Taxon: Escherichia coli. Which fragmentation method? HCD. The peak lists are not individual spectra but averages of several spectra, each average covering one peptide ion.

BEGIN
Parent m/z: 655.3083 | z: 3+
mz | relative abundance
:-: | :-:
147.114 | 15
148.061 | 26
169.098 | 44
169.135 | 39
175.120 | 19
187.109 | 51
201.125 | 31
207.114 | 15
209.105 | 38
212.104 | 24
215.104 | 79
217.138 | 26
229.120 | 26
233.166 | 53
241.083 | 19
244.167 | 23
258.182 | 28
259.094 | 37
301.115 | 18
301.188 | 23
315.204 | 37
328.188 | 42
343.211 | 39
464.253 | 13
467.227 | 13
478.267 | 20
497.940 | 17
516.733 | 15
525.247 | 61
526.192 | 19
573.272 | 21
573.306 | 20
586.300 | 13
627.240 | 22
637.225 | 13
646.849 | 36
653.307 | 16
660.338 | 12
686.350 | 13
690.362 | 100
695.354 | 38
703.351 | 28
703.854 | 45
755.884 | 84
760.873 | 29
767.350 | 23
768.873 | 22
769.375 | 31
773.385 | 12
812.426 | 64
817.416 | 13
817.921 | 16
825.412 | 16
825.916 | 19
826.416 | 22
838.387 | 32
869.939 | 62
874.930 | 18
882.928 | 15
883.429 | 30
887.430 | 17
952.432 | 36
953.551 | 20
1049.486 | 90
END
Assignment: PT(+79.97)FTKLFPNANWYER (confidence 50%); alternatively PTFT(+79.97)KLFPNANWYER (confidence 45%)
Localization is not certain.
Taxon: Escherichia coli
Labelled peaks, taking the likeliest candidate:
y1: 175.12
y3: 467.23
y4: 653.31
y5: 767.35
y6: 838.39
y7: 952.43
y8: 1049.49
y8^2: 525.25
y8-17^2: 516.73